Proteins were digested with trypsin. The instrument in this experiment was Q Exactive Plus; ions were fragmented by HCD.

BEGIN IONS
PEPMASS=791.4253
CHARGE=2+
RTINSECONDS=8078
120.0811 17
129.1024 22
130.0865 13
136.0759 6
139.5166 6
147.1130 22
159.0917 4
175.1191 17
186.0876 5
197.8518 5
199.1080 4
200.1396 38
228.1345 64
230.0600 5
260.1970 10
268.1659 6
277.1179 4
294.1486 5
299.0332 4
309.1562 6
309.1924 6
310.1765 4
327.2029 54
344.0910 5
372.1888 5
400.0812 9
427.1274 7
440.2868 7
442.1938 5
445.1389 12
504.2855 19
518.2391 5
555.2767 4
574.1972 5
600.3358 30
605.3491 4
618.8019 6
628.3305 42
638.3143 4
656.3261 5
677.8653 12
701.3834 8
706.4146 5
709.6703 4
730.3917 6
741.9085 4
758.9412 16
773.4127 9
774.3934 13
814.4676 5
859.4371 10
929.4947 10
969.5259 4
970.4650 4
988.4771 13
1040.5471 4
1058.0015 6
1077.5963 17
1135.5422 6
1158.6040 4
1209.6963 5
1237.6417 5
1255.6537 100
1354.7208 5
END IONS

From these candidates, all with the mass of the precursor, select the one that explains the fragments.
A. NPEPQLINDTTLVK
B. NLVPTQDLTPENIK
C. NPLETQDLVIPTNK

Answer: B (NLVPTQDLTPENIK). Ion types: b and y; matched: 1 for A, 13 for B and 2 for C.

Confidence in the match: near certain, 99%
Explained peaks: 129.1024: y1-H2O, 130.0865: y1-NH3, 147.1130: y1, 199.1080: internal-PT, 200.1396: a2, 228.1345: b2, 260.1970: y2, 309.1924: b3-H2O, 310.1765: b3-NH3, 327.2029: b3, 442.1938: internal-PTQD, 555.2767: internal-PTQDL, 600.3358: y5, 628.3305: y11++, 656.3261: internal-PTQDLT, 677.8653: y12++, 701.3834: y6, 814.4676: y7, 929.4947: y8, 1158.6040: y10, 1237.6417: y11-H2O, 1255.6537: y11, 1354.7208: y12